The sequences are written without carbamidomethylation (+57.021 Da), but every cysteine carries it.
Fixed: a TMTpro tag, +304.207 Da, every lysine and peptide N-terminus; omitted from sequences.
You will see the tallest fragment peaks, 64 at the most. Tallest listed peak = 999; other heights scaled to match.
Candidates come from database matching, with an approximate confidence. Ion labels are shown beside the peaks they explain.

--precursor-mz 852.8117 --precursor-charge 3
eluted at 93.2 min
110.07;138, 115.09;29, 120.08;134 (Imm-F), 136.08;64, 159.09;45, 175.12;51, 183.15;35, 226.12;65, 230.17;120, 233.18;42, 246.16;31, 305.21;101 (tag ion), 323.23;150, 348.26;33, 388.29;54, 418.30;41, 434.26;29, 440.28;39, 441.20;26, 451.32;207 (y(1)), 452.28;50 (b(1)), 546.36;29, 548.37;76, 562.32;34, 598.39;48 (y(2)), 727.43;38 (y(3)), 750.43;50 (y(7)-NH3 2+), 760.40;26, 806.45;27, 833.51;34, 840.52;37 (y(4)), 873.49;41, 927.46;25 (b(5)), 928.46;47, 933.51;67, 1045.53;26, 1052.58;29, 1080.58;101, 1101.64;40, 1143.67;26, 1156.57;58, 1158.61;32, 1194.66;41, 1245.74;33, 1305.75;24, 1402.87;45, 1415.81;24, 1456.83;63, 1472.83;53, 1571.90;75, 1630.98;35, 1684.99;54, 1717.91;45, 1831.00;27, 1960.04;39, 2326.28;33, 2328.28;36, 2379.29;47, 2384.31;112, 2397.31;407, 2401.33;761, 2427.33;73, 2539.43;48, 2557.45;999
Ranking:
1) FSCIDLDKELEFK (high)
Elemental formula: C98[13C]21H189N19[15N]6O33S; Monoisotopic mass: 2555.4127 Da; Intensity explained: 13%; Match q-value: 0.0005; Measured neutral mass: 2555.413 Da; Residues whose order the peaks leave open: S2-D5, L6-E9

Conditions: Organism: Rattus norvegicus. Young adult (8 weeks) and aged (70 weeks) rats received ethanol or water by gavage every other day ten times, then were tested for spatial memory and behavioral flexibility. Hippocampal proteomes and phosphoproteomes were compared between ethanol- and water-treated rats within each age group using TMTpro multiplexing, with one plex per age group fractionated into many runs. Sample details: material: hippocampus; time: young adult (8 weeks old at start); tmt mix: ethanol gavage and water gavage rats; fraction: 6. Peptides were generated by digestion with trypsin. Acquisition instrument: Q Exactive HF.